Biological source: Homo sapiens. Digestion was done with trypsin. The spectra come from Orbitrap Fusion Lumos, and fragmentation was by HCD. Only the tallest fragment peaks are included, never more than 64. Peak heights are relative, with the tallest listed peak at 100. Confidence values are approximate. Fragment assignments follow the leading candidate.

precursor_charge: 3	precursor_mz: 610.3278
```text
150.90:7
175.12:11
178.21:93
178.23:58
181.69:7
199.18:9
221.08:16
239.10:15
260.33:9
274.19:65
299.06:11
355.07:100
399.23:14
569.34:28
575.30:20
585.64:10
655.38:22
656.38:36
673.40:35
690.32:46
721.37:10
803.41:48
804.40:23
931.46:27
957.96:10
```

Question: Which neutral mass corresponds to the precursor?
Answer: 1827.962 Da, the result of (m/z minus 1.00728) times 3.

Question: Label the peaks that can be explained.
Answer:
175.12 y1
274.19 y2
575.30 y4
690.32 y5
803.41 y6
931.46 y7
399.23 b3
569.34 b5
656.38 b6

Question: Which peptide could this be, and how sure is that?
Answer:
  RLEGLSK(+114.04)QLDWDVR (confident, 99%)

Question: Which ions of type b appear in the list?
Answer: b3, b5 and b6.